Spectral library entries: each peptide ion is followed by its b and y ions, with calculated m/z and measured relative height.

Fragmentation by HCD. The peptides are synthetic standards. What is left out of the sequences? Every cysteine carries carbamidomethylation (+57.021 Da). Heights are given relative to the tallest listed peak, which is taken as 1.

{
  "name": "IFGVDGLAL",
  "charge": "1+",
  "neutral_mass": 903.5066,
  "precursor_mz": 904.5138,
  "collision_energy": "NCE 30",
  "peak_list": [[132.102, 0.110, "y1"], [203.139, 0.260, "y2"], [261.160, 0.600, "b2"], [318.181, 1.000, "b3"], [417.250, 0.100, "b4"], [488.271, 0.310, "y5"], [587.340, 0.160, "y6"], [589.298, 0.240, "b6"], [644.361, 0.140, "y7"], [702.382, 0.100, "b7"], [773.419, 0.100, "b8"], [791.430, 0.120, "y8"]]
}

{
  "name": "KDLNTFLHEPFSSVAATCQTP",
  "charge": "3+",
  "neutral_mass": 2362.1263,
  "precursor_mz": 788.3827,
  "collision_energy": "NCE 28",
  "peak_list": [[116.071, 1.000, "y1"], [217.118, 0.420, "y2"], [244.129, 0.050, "b2"], [345.177, 0.040, "y3"], [357.213, 0.020, "b3"], [485.261, 0.100, "b8(2+)"], [549.783, 0.300, "b9(2+)"], [598.309, 0.060, "b10(2+)"], [671.843, 0.110, "b11(2+)"], [715.359, 0.080, "b12(2+)"], [719.372, 0.040, "b6"], [758.875, 0.090, "b13(2+)"], [808.409, 0.300, "b14(2+)"], [832.456, 0.120, "b7"], [843.928, 0.460, "b15(2+)"], [879.446, 0.510, "b16(2+)"], [929.970, 0.240, "b17(2+)"], [969.515, 0.070, "b8"], [1009.986, 0.110, "b18(2+)"], [1074.015, 0.100, "b19(2+)"], [1098.558, 0.230, "b9"], [1124.539, 0.120, "b20(2+)"]]
}

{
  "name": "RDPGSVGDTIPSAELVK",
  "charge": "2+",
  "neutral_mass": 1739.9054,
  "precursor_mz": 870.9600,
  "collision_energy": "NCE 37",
  "peak_list": [[147.113, 0.470, "y1"], [246.181, 0.350, "y2"], [272.135, 0.620, "b2"], [359.265, 0.150, "y3"], [392.683, 0.030, "b8(2+)"], [426.210, 0.030, "b4"], [443.207, 0.160, "b9(2+)"], [488.308, 0.070, "y4"], [499.749, 0.050, "b10(2+)"], [513.242, 0.090, "b5"], [548.275, 0.020, "b11(2+)"], [559.345, 0.040, "y5"], [591.791, 0.020, "b12(2+)"], [612.310, 0.110, "b6"], [627.310, 0.020, "b13(2+)"], [646.377, 0.020, "y6"], [669.331, 0.060, "b7"], [691.831, 0.020, "b14(2+)"], [743.430, 0.230, "y7"], [784.358, 0.700, "b8"], [885.406, 0.540, "b9"], [957.562, 0.020, "y9"], [998.490, 1.000, "b10"], [1182.575, 0.040, "b12"], [1253.612, 0.080, "b13"], [1382.655, 0.400, "b14"], [1469.785, 0.050, "y15"], [1495.739, 0.080, "b15"], [1594.807, 0.020, "b16"]]
}

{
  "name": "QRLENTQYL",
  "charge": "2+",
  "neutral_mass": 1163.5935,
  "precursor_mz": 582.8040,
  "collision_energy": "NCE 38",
  "peak_list": [[132.102, 0.270, "y1"], [285.167, 0.240, "b2"], [295.165, 0.570, "y2"], [321.172, 0.100, "b5(2+)"], [371.696, 0.210, "b6(2+)"], [398.251, 0.090, "b3"], [517.257, 0.030, "b8(2+)"], [527.294, 0.590, "b4"], [641.337, 0.790, "b5"], [742.384, 0.510, "b6"], [870.443, 1.000, "b7"], [1033.506, 0.050, "b8"]]
}

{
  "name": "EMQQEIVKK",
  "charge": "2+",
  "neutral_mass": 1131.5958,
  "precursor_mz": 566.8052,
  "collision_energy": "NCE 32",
  "peak_list": [[147.113, 0.740, "y1"], [261.090, 0.190, "b2"], [275.208, 1.000, "y2"], [372.734, 0.020, "y6(2+)"], [374.276, 0.610, "y3"], [389.149, 0.120, "b3"], [436.764, 0.260, "y7(2+)"], [487.360, 0.430, "y4"], [502.284, 0.480, "y8(2+)"], [517.208, 0.070, "b4"], [616.403, 0.640, "y5"], [646.250, 0.160, "b5"], [744.461, 0.840, "y6"], [759.334, 0.090, "b6"], [858.403, 0.040, "b7"], [872.520, 0.700, "y7"], [986.498, 0.050, "b8"], [1003.560, 0.050, "y8"]]
}

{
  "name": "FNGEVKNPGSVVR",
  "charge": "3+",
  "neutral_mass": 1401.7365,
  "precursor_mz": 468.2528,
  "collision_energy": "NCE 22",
  "peak_list": [[175.119, 0.020, "y1"], [262.119, 0.230, "b2"], [274.187, 0.030, "y2"], [307.685, 0.300, "y6(2+)"], [319.140, 0.030, "b3"], [364.706, 0.020, "y7(2+)"], [373.256, 0.050, "y3"], [395.198, 0.010, "b7(2+)"], [428.754, 0.110, "y8(2+)"], [448.183, 0.020, "b4"], [460.288, 0.160, "y4"], [472.235, 0.010, "b9(2+)"], [478.288, 0.200, "y9(2+)"], [517.309, 0.090, "y5"], [542.809, 0.050, "y10(2+)"], [547.251, 0.020, "b5"], [571.320, 1.000, "y11(2+)"], [614.362, 0.190, "y6"], [628.341, 0.360, "y12(2+)"], [675.346, 0.020, "b6"], [728.405, 0.080, "y7"], [789.389, 0.050, "b7"]]
}

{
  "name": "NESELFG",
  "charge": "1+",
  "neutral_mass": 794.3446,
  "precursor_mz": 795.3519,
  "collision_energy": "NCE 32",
  "peak_list": [[223.108, 0.180, "y2"], [244.093, 1.000, "b2"], [331.125, 0.210, "b3"], [460.167, 0.310, "b4"], [573.251, 0.150, "b5"], [720.320, 0.030, "b6"]]
}

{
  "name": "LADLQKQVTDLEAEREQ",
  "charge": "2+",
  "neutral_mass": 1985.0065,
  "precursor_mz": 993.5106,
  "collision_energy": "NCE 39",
  "peak_list": [[147.076, 0.020, "y1"], [185.128, 0.180, "b2"], [300.155, 1.000, "b3"], [413.239, 0.100, "b4"], [432.220, 0.200, "y3"], [541.298, 0.040, "b5"], [561.263, 0.040, "y4"], [613.343, 0.010, "b11(2+)"], [632.300, 0.260, "y5"], [761.342, 0.090, "y6"], [797.452, 0.060, "b7"], [874.427, 0.560, "y7"], [896.520, 0.010, "b8"], [989.453, 0.130, "y8"], [1090.501, 0.310, "y9"], [1189.570, 0.370, "y10"], [1317.628, 0.310, "y11"], [1445.723, 0.270, "y12"], [1573.782, 0.070, "y13"]]
}

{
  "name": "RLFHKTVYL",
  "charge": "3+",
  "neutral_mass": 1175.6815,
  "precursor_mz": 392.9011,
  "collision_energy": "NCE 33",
  "peak_list": [[132.102, 0.740, "y1"], [270.192, 0.230, "b2"], [277.664, 0.150, "b4(2+)"], [295.165, 0.240, "y2"], [341.711, 1.000, "b5(2+)"], [392.235, 0.720, "b6(2+)"], [417.261, 0.640, "b3"], [441.769, 0.200, "b7(2+)"], [495.281, 0.010, "y4"], [523.301, 0.040, "b8(2+)"], [554.320, 0.850, "b4"], [623.376, 0.030, "y5"], [682.415, 0.200, "b5"], [783.462, 0.030, "b6"], [882.531, 0.020, "b7"]]
}

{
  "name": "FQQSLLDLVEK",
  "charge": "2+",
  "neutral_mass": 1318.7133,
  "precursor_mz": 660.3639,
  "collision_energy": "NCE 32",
  "peak_list": [[147.113, 0.200, "y1"], [276.134, 1.000, "b2"], [375.224, 0.340, "y3"], [404.193, 0.170, "b3"], [488.308, 0.370, "y4"], [491.225, 0.050, "b4"], [522.800, 0.010, "y9(2+)"], [586.830, 0.020, "y10(2+)"], [603.335, 0.430, "y5"], [716.419, 0.440, "y6"], [829.503, 0.240, "y7"], [832.420, 0.030, "b7"], [916.535, 0.610, "y8"], [945.504, 0.010, "b8"], [1044.594, 0.580, "y9"], [1172.652, 0.020, "y10"]]
}